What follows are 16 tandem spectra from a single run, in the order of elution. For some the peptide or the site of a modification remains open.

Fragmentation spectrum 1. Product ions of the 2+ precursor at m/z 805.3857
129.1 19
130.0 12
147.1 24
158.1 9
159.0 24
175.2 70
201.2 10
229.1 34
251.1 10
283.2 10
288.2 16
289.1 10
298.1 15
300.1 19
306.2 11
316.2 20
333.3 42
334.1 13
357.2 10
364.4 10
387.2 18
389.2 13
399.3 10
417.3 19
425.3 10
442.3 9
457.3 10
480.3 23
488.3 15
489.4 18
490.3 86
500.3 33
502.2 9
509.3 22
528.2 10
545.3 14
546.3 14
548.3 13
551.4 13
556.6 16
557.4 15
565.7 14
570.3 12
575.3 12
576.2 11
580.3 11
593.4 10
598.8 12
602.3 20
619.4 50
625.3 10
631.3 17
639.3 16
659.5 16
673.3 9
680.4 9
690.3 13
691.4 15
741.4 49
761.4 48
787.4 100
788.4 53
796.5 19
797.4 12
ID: NNAGGHANH[+57.0215]SLFWK
Confidence: 45%
Could also be: NNAGGH[+57.0215]ANHSLFWK 25%; something else 30%
Assignments (best match): y1 = 147.1, y2 = 333.3, y3 = 480.3, y4 = 593.4, y5 = 680.4, y9^2+ = 598.8, y12^2+ = 691.4, b2 = 229.1, b3 = 300.1, b4 = 357.2, y1-H2O = 129.1, y2-NH3 = 316.2, b3-NH3 = 283.2, a2 = 201.2, parent-H2O^2+ = 796.5, immonium W = 159.0

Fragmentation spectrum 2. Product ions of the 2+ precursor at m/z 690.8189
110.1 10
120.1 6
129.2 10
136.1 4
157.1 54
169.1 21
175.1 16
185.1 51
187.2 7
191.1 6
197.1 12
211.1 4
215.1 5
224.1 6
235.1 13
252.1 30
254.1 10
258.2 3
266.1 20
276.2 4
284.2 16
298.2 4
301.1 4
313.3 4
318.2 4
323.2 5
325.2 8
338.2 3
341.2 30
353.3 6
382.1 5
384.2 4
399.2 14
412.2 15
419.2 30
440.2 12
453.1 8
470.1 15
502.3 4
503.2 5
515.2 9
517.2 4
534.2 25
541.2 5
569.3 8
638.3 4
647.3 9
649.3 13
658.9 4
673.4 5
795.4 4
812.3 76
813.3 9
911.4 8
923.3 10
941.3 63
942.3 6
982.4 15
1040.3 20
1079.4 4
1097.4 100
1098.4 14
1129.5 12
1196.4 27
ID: SPVGVEYDDTE[+14.0157]R
Confidence: 90%
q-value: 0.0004
Assignments: y1 = 175.1, y2 = 318.2, y3 = 419.2, y4 = 534.2, y5 = 649.3, y6 = 812.3, y7 = 941.3, y8 = 1040.3, y9 = 1097.4, y10 = 1196.4, y11^2+ = 647.3, b2 = 185.1, b3 = 284.2, b4 = 341.2, b5 = 440.2, b6 = 569.3, y2-NH3 = 301.1, y4-NH3 = 517.2, y6-NH3 = 795.4, y7-H2O = 923.3, y9-H2O = 1079.4, y11-H2O^2+ = 638.3, b3-H2O = 266.1, b4-H2O = 323.2, a2 = 157.1, a4 = 313.3, a5 = 412.2, immonium Y = 136.1, y6 isotope = 813.3, y7 isotope = 942.3, y9 isotope = 1098.4

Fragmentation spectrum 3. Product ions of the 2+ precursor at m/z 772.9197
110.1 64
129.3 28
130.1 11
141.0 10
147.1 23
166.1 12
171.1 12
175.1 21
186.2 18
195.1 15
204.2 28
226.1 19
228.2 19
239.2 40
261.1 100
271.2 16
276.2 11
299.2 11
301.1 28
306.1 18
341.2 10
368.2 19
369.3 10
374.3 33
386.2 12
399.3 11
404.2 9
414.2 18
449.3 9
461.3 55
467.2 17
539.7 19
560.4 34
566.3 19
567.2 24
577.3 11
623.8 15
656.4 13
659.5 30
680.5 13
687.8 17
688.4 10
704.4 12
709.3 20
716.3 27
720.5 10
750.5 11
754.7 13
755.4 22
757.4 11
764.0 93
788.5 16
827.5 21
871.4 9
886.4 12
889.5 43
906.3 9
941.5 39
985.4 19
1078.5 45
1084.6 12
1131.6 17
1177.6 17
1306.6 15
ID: LGGADGK[+57.0215]TEVVSIGGK
Confidence: 75%
Could also be: something else 25%
Assignments: y1 = 147.1, y2 = 204.2, y3 = 261.1, y4 = 374.3, y5 = 461.3, y6 = 560.4, y8 = 788.5, y9 = 889.5, y11 = 1131.6, y11^2+ = 566.3, y12^2+ = 623.8, y14^2+ = 687.8, y15^2+ = 716.3, b2 = 171.1, b3 = 228.2, b4 = 299.2, b5 = 414.2, b7 = 656.4, b8 = 757.4, b9 = 886.4, b10 = 985.4, b11 = 1084.6, y2-H2O = 186.2, a4 = 271.2, a5 = 386.2, y7 or y13^2+ = 659.5, parent-H2O^2+ = 764.0

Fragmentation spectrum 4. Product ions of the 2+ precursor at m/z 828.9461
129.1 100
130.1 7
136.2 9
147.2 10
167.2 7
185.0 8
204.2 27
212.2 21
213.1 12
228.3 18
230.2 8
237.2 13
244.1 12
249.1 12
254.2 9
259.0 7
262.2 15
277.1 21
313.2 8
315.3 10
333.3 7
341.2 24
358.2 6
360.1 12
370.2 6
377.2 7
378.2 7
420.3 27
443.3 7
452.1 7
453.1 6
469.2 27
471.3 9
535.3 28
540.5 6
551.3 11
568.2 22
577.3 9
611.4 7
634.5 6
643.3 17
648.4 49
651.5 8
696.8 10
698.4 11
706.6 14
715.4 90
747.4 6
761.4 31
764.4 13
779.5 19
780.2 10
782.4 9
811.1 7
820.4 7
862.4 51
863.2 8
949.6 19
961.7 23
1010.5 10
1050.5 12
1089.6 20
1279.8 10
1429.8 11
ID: VKPNQ[+0.9840]QVTIIDSEGK
Confidence: 60%
Could also be: VKPN[+0.9840]QQVTIIDSEGK 35%
Assignments (best match): y1 = 147.2, y2 = 204.2, y3 = 333.3, y4 = 420.3, y5 = 535.3, y6 = 648.4, y7 = 761.4, y8 = 862.4, y9 = 961.7, y10 = 1089.6, y13 = 1429.8, y13^2+ = 715.4, y14^2+ = 779.5, b2 = 228.3, b5 = 568.2, y1-H2O = 129.1, y3-H2O = 315.3, y13-H2O^2+ = 706.6, b5-NH3 = 551.3, a5 = 540.5

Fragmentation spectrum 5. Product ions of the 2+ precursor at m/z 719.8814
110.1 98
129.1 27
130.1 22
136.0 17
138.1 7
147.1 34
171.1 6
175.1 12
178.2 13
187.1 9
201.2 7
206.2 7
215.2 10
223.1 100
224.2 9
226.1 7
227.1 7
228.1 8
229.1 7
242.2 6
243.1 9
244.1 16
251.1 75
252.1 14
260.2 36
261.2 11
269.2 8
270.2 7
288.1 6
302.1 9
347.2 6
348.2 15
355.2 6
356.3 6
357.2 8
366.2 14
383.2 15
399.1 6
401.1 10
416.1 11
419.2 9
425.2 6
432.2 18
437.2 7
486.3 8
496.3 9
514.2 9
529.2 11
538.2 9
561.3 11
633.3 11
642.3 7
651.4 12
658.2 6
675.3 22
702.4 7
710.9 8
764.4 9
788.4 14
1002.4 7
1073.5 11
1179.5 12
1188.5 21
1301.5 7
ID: HLN[+0.9840]ATIINEGDIK
Confidence: 99%
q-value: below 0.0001
Assignments: y1 = 147.1, y2 = 260.2, y4 = 432.2, y5 = 561.3, y6 = 675.3, y7 = 788.4, y9 = 1002.4, y10 = 1073.5, y11 = 1188.5, b2 = 251.1, b3 = 366.2, b4 = 437.2, b5 = 538.2, b7 = 764.4, b11 = 1179.5, y1-H2O = 129.1, y2-H2O = 242.2, y2-NH3 = 243.1, y3-H2O = 357.2, y6-NH3 = 658.2, y12-H2O^2+ = 642.3, b3-H2O = 348.2, b4-H2O = 419.2, b6-H2O = 633.3, a2 = 223.1, b6 or y12^2+ = 651.4, parent-H2O^2+ = 710.9

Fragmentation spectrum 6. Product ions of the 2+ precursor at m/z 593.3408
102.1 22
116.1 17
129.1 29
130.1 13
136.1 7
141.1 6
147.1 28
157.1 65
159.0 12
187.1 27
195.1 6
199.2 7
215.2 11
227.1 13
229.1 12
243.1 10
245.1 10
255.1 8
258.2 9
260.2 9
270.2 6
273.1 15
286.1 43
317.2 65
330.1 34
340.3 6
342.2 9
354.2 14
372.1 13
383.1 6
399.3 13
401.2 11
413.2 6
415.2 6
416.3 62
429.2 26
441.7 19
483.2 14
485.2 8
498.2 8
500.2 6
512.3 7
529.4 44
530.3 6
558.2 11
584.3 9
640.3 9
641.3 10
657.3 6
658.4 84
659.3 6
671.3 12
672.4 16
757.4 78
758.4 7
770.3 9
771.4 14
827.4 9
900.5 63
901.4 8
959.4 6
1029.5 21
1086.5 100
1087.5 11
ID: VGEE[+14.0157]VEIVGIK
Confidence: 85%
Could also be: something else 15%
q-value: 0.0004
Assignments: y1 = 147.1, y2 = 260.2, y3 = 317.2, y4 = 416.3, y5 = 529.4, y6 = 658.4, y6^2+ = 330.1, y7 = 757.4, y8 = 900.5, y9 = 1029.5, y10 = 1086.5, b2 = 157.1, b3 = 286.1, b4 = 429.2, b6 = 657.3, b7 = 770.3, y2-NH3 = 243.1, y4-NH3 = 399.3, y5-NH3 = 512.3, a3 = 258.2, a4 = 401.2, a5 = 500.2, a2 or y1-H2O = 129.1, parent-H2O^2+ = 584.3, y5 isotope = 530.3, y6 isotope = 659.3, y7 isotope = 758.4, y8 isotope = 901.4, y10 isotope = 1087.5

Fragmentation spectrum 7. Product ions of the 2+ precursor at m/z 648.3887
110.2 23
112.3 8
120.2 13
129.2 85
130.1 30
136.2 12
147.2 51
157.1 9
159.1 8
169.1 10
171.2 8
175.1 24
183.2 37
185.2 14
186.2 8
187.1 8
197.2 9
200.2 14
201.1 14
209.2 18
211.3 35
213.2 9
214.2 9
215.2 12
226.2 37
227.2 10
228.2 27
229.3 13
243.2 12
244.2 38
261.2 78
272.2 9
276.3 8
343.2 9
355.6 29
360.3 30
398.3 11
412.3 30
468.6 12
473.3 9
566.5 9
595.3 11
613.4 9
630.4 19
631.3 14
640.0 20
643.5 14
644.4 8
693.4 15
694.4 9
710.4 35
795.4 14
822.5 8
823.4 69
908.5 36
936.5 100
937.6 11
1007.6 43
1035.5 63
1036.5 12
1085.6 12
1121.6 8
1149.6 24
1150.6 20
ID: [+26.0157]-LALDRDIIVNK
Confidence: 85%
Could also be: something else 15%
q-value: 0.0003
Assignments: y1 = 147.2, y2 = 261.2, y3 = 360.3, y4 = 473.3, y9 = 1085.6, b2 = 211.3, b5 = 595.3, b6 = 710.4, b7 = 823.4, b8 = 936.5, b9 = 1035.5, b10 = 1149.6, y1-H2O = 129.2, y2-H2O = 243.2, y3-NH3 = 343.2, b6-NH3 = 693.4, a2 = 183.2, b6-NH3 isotope = 694.4, b8 isotope = 937.6, b9 isotope = 1036.5, b10 isotope = 1150.6

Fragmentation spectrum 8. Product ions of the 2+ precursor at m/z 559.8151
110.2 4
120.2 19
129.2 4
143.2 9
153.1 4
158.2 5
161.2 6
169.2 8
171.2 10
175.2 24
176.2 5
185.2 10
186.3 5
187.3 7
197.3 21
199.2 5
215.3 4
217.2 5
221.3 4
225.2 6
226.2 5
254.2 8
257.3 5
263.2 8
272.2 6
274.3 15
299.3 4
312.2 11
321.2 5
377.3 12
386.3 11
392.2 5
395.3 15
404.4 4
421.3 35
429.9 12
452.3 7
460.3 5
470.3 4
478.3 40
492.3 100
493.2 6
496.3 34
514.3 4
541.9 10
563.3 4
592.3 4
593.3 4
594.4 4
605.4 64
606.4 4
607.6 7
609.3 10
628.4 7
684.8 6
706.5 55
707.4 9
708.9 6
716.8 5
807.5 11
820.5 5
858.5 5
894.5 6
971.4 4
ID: [-18.0106]-EISTTIAFVR
Confidence: 70%
Could also be: something else 30%
Assignments: y1 = 175.2, y2 = 274.3, y3 = 421.3, y4 = 492.3, y5 = 605.4, y6 = 706.5, y7 = 807.5, y8 = 894.5, b2 = 225.2, b3 = 312.2, b5 = 514.3, y1-NH3 = 158.2, y2-NH3 = 257.3, b5-H2O = 496.3, b6-H2O = 609.3, a2 = 197.3, b4-H2O or y7-H2O^2+ = 395.3, immonium F = 120.2, y4 isotope = 493.2, y5 isotope = 606.4, y6 isotope = 707.4

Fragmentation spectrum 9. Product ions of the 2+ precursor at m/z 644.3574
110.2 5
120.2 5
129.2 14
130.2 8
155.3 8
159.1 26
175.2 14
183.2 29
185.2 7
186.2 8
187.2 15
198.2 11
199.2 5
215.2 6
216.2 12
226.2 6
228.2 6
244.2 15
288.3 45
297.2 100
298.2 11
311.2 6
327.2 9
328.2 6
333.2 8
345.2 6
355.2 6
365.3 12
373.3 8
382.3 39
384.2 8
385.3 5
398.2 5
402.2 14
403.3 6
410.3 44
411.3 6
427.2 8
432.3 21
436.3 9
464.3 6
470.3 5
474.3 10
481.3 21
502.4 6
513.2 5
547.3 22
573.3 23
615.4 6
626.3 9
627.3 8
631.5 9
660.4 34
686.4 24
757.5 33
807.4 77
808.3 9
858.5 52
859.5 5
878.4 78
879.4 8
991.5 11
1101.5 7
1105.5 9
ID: [+26.0157]-VGNLAFLDVTGR
Confidence: 90%
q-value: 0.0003
Assignments: y1 = 175.2, y3 = 333.2, y4 = 432.3, y5 = 547.3, y6 = 660.4, y7 = 807.4, y8 = 878.4, y9 = 991.5, y10 = 1105.5, b2 = 183.2, b3 = 297.2, b4 = 410.3, b5 = 481.3, y2-NH3 = 215.2, b5-NH3 = 464.3, a2 = 155.3, a4 = 382.3, immonium F = 120.2, b4 isotope = 411.3, y7 isotope = 808.3, y8 isotope = 879.4

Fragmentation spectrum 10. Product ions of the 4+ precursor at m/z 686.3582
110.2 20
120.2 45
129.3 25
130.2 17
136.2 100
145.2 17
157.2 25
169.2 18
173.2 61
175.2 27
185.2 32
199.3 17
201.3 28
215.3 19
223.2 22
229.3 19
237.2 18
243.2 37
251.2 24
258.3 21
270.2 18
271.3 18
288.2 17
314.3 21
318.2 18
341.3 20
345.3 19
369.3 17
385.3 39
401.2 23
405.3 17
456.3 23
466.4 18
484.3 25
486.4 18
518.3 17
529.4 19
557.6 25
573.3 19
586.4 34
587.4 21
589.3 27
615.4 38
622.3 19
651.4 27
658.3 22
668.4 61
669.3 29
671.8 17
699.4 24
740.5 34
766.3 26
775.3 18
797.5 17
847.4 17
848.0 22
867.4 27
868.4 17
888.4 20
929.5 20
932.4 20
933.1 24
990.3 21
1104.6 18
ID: ATYSINNDGITLHLN[+0.9840]GKDDLGLIQR
Confidence: 98%
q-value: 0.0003
Assignments: y1 = 175.2, y4 = 529.4, y5 = 586.4, y6 = 699.4, y8 = 929.5, y11^2+ = 615.4, y13^2+ = 740.5, y15^2+ = 847.4, y17^2+ = 932.4, y18^2+ = 990.3, b2 = 173.2, y1-H2O = 157.2, b3-H2O = 318.2, b4-H2O = 405.3, b5-H2O = 518.3, a2 = 145.2, y17^3+ or a6 = 622.3, immonium H = 110.2, immonium Y = 136.2

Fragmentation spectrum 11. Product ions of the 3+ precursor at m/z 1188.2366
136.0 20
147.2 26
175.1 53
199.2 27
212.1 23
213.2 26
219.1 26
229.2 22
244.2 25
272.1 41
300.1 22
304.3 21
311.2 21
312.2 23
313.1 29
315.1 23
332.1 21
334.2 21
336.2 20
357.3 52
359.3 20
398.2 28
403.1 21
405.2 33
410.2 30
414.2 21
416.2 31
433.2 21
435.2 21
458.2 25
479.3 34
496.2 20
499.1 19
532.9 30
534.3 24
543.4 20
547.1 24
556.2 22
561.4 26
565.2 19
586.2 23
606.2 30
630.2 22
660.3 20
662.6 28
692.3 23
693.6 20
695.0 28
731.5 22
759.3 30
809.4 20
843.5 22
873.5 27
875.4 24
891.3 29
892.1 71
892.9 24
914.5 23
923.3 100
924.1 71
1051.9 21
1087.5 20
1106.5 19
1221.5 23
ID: GEQTYMVSENESTFIPPNTIHALENPGM[+15.9949]TPLK as its M+1 isotope
Confidence: 85%
Could also be: something else 15%
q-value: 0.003
Assignments: y1 = 147.2, y3 = 357.3, y4 = 458.2, y7 = 759.3, y8 = 873.5, y17^2+ = 923.3, b3 = 315.1, b4 = 416.2, b7 = 809.4, b7^2+ = 405.2, b4-H2O = 398.2, b6-H2O = 692.3, immonium Y = 136.0

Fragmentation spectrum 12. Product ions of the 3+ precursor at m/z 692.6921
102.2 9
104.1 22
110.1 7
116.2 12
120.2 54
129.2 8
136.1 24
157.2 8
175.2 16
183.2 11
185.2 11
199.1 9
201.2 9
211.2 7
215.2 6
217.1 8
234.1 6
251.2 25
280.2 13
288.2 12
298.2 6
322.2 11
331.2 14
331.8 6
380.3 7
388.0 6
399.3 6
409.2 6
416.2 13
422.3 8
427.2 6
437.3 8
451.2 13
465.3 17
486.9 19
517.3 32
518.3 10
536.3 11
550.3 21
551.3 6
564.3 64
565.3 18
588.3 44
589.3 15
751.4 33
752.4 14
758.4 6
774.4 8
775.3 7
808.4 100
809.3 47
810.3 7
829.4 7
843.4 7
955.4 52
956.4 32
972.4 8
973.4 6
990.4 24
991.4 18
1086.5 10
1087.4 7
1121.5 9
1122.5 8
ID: IHAE[+14.0157]VPLSEMFGYATQLR
Confidence: 85%
Could also be: something else 15%
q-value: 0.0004
Assignments: y1 = 175.2, y2 = 288.2, y3 = 416.2, y4 = 517.3, y5 = 588.3, y6 = 751.4, y7 = 808.4, y8 = 955.4, y9 = 1086.5, b2 = 251.2, b3 = 322.2, b4 = 465.3, b5 = 564.3, b6^2+ = 331.2, b7 = 774.4, b9 = 990.4, b10 = 1121.5, y3-NH3 = 399.3, b2-NH3 = 234.1, b8-H2O = 843.4, b9-H2O = 972.4, b9-H2O^2+ = 486.9, a5 = 536.3, immonium M = 104.1, immonium H = 110.1, immonium F = 120.2, immonium Y = 136.1, y4 isotope = 518.3, b5 isotope = 565.3, y5 isotope = 589.3, y6 isotope = 752.4, y7 isotope = 809.3, y8 isotope = 956.4, b9 isotope = 991.4, y9 isotope = 1087.4

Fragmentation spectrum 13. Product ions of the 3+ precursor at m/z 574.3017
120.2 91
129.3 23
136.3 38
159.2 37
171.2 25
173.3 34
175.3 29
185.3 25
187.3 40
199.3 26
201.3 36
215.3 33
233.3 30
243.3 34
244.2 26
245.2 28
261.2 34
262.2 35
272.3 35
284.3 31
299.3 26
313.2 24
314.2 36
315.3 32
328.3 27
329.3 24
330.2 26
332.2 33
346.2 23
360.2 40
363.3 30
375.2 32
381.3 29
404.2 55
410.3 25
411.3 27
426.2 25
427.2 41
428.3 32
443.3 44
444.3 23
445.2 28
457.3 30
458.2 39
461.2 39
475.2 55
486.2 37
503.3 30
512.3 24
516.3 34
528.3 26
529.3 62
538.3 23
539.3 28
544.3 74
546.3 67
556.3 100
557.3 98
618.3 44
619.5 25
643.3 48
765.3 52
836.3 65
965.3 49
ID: [+26.0157]-IGSPYVIEAFNELSR
Confidence: 85%
Could also be: something else 15%
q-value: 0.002
Assignments: y2 = 262.2, y3 = 375.2, y5 = 618.3, y6 = 765.3, y7 = 836.3, y8 = 965.3, b4 = 381.3, b5 = 544.3, b6 = 643.3, b8^2+ = 443.3, b4-H2O = 363.3, immonium F = 120.2

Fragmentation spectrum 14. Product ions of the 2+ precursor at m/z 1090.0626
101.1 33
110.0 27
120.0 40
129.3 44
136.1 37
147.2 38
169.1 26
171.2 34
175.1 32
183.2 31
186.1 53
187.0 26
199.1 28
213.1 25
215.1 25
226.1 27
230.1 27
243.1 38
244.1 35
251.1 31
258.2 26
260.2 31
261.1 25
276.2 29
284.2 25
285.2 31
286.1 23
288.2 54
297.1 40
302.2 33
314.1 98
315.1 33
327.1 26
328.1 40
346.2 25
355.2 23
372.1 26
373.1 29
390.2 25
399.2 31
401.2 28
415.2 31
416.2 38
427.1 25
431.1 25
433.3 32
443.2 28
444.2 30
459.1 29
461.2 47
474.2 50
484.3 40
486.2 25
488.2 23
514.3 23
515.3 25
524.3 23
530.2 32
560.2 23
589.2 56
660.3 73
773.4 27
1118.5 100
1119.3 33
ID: ANQFLGMDALPTFIAN[+0.9840]DVIK
Confidence: 98%
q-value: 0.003
Assignments: y1 = 147.2, y2 = 260.2, y4 = 474.2, y5 = 589.2, y6 = 660.3, y7 = 773.4, y10 = 1118.5, b2 = 186.1, b3 = 314.1, b4 = 461.2, b2-NH3 = 169.1, b3-NH3 = 297.1, b4-H2O = 443.2, b4-NH3 = 444.2, immonium F = 120.0, y10 isotope = 1119.3

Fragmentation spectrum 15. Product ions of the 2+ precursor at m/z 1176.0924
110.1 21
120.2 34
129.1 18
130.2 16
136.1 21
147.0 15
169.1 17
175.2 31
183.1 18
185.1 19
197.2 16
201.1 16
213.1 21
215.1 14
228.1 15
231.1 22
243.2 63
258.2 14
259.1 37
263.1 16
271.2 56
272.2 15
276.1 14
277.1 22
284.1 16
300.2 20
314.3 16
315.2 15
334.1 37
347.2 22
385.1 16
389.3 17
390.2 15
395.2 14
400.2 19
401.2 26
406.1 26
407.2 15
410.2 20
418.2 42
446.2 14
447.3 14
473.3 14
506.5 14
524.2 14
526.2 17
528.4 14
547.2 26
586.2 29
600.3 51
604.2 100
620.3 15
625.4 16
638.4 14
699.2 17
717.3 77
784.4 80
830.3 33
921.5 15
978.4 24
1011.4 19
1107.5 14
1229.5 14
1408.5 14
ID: [+42.0106]-DLFEGLLISDVEGHPSPGVAEK
Confidence: 85%
Could also be: something else 15%
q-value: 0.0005
Assignments: y1 = 147.0, y2 = 276.1, y3 = 347.2, y4 = 446.2, y6 = 600.3, y8 = 784.4, y9 = 921.5, y10 = 978.4, y11 = 1107.5, b2 = 271.2, b3 = 418.2, b4 = 547.2, b5 = 604.2, b6 = 717.3, b7 = 830.3, y1-H2O = 129.1, y2-H2O = 258.2, y2-NH3 = 259.1, b3-H2O = 400.2, b5-H2O = 586.2, a2 = 243.2, immonium H = 110.1, immonium F = 120.2

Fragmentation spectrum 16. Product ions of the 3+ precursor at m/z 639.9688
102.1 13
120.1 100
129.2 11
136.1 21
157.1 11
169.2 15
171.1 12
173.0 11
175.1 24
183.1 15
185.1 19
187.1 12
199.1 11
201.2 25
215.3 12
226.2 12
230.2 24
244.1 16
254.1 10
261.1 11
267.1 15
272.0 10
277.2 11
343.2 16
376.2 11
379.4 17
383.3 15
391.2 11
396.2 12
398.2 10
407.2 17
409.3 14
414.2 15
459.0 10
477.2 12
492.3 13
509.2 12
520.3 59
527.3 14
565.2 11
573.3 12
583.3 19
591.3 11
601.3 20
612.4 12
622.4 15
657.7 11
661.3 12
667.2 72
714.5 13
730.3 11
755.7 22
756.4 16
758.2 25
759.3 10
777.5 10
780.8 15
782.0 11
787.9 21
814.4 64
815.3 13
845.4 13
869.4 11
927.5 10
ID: EAAESLFENLFFSE[+14.0157]DR
Confidence: 75%
Could also be: EAAESLFENLFFSED[+14.0157]R 10%
Assignments (best match): y1 = 175.1, y4 = 520.3, y5 = 667.2, y6 = 814.4, y7 = 927.5, b2 = 201.2, b6 = 601.3, b2-H2O = 183.1, b3-H2O = 254.1, b6-H2O = 583.3, a1 = 102.1, a6 = 573.3, immonium F = 120.1, y6 isotope = 815.3

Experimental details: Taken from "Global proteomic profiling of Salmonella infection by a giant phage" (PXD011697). This sample is of Salmonella phage SPN3US origin. Recorded for this sample: material: cells; medium: M9CA medium with glucose. The protease used was trypsin. The spectra were recorded on Orbitrap Fusion Lumos. MS2 resolution: low (0.5 m/z tolerance).